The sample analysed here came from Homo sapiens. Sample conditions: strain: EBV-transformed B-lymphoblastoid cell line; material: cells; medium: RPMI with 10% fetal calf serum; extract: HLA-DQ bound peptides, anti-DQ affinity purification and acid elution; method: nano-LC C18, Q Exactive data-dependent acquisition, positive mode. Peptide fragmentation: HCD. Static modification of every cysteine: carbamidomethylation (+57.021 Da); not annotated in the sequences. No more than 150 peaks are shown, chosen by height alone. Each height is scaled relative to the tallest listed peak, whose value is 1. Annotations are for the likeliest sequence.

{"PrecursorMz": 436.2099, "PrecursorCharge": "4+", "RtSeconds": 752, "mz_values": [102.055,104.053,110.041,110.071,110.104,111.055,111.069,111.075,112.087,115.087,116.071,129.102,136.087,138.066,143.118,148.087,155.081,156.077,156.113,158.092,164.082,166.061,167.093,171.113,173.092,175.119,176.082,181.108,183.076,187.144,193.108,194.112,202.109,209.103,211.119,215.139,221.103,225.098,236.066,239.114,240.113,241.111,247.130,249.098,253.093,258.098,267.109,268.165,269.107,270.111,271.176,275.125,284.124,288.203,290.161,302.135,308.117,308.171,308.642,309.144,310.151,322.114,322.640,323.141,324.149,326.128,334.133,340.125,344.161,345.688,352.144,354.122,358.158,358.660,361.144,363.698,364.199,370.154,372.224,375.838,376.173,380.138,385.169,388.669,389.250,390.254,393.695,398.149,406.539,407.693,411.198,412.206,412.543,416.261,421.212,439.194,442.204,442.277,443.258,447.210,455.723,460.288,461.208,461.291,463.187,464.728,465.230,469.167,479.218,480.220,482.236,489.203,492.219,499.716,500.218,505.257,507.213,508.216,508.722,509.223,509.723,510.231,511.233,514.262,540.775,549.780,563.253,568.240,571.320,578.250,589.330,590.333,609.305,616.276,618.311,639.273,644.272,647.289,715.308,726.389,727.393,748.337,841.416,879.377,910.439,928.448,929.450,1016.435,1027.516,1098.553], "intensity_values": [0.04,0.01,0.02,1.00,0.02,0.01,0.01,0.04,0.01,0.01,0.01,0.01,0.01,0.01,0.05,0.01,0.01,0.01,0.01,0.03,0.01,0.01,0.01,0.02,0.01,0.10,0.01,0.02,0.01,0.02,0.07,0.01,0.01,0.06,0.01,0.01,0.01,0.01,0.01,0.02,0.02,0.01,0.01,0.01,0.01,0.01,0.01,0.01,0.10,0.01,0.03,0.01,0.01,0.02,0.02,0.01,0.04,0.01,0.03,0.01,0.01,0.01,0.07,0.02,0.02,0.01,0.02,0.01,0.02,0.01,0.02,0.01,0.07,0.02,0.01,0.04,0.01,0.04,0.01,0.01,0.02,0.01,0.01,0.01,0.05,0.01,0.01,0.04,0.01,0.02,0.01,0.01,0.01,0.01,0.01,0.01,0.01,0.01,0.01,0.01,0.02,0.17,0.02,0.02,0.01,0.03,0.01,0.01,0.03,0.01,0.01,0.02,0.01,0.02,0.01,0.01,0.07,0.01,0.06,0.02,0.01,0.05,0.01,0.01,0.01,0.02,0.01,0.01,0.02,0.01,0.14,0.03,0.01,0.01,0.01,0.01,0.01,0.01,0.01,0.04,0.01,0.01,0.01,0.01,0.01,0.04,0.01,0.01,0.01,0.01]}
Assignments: 175.119 is y1 +R; 288.203 is y2 +L; 389.250 is y3 +T; 460.288 is y4 +A; 589.330 is y5 +E; 726.389 is y6 +H; 363.698 is y6^2; 841.416 is y7 +D; 421.212 is y7^2; 928.448 is y8 +S; 464.728 is y8^2; 310.151 is y8^3; 1027.516 is y9 +V; 514.262 is y9^2; 1098.553 is y10 +A; 549.780 is y10^2; 618.311 is y11^2 +H; 412.543 is y11^3; 269.107 is b2 +HM; 370.154 is b3 +T; 507.213 is b4 +H; 644.272 is b5 +H; 322.640 is b5^2; 715.308 is b6 +A; 358.158 is b6^2; 407.693 is b7^2 +V; 1016.435 is b9 +SD; 508.722 is b9^2; 385.169 is b10^3 +H; 158.092 is y1-NH3; 271.176 is y2-NH3; 372.224 is y3-NH3; 442.277 is y4-H2O; 443.258 is y4-NH3; 571.320 is y5-H2O; 412.206 is y7-H2O^2; 910.439 is y8-H2O; 455.723 is y8-H2O^2; 505.257 is y9-H2O^2; 540.775 is y10-H2O^2; 609.305 is y11-H2O^2; 352.144 is b3-H2O; 489.203 is b4-H2O; 442.204 is b8-H2O^2; 499.716 is b9-H2O^2; 241.111 is a2; 479.218 is a4; 616.276 is a5; 143.118 is internal AV-CO; 155.081 is internal AT-H2O; 171.113 is internal AV; 173.092 is internal AT; 181.108 is internal HA-CO; 187.144 is internal TL-CO; 209.103 is internal HA; 211.119 is internal TH-CO; 215.139 is internal TL; 221.103 is internal TH-H2O; 225.098 is internal DH-CO; 239.114 is internal TH; 247.130 is internal HH-CO; 249.098 is internal HE-H2O; 253.093 is internal DH; 267.109 is internal HE; 275.125 is internal HH; 284.124 is internal VSD-H2O; 302.135 is internal VSD; 308.171 is internal HAV; 322.114 is internal SDH-H2O; 340.125 is internal SDH; 376.173 is internal THH; 439.194 is internal VSDH; 447.210 is internal THHA; 469.167 is internal SDHE; 102.055 is imm E; 104.053 is imm M; 110.071 is imm H; 112.087 is imm R-NH3; 270.111 is b2 isotope; 323.141 is b5^2 isotope; 358.660 is b6^2 isotope; 364.199 is y6^2 isotope; 390.254 is y3 isotope; 461.291 is y4 isotope; 465.230 is y8^2 isotope; 480.220 is a4 isotope; 500.218 is b9-H2O^2 isotope; 508.216 is b4 isotope; 509.223 is b9^2 isotope; 509.723 is b9^2 2nd isotope; 590.333 is y5 isotope; 727.393 is y6 isotope; 929.450 is y8 isotope
First choice: HMTHHAVSDHEATLR (99%)
Modifications: none; Formula: C72H112N26O23S; Monoisotopic mass: 1740.8114 Da; Error: -0.5 ppm; Explained intensity: 80%; Bond coverage: 13 of 14; Precursor neutral mass: 1740.810 Da